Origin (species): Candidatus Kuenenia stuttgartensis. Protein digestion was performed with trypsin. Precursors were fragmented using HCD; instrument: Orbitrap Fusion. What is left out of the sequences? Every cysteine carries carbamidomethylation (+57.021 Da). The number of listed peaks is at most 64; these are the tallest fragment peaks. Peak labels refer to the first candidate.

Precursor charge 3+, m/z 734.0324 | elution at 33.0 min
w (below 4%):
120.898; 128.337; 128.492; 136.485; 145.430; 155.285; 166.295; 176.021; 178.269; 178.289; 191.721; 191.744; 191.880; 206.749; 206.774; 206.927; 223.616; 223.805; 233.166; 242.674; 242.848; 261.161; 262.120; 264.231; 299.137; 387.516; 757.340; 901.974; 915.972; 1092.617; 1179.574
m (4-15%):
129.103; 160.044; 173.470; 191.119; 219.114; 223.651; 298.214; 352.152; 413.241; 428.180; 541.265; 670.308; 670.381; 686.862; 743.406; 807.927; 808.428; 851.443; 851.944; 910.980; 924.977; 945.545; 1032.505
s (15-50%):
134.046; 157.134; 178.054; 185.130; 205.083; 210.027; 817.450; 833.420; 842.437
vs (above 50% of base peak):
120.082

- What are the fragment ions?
  120.08 imm F, 134.05 y1, 157.13 a2, 185.13 b2, 191.12 int(FA-28), 205.08 y2, 219.11 int(FA), 298.21 b3, 299.14 int(PSN), 352.15 y3, 413.24 b4, 428.18 int(PSNE), 541.27 int(PSNEI), 670.31 int(PSNEIE), 670.38 b6, 686.86 b12^2, 743.41 b13^2, 807.93 b14^2, 808.43 b14^2 M+1, 817.45 b7, 842.44 b15-18^2, 851.44 b15^2, 851.94 b15^2 M+1, 915.97 b16-18^2, 924.98 b16^2, 945.55 b8

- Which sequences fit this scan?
  AIIDKEFKPSNEIESFFAD
Confidence in the match: confident, 99%

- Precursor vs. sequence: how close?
  The mass error is +0.8 ppm, as the calculated m/z is 734.0318.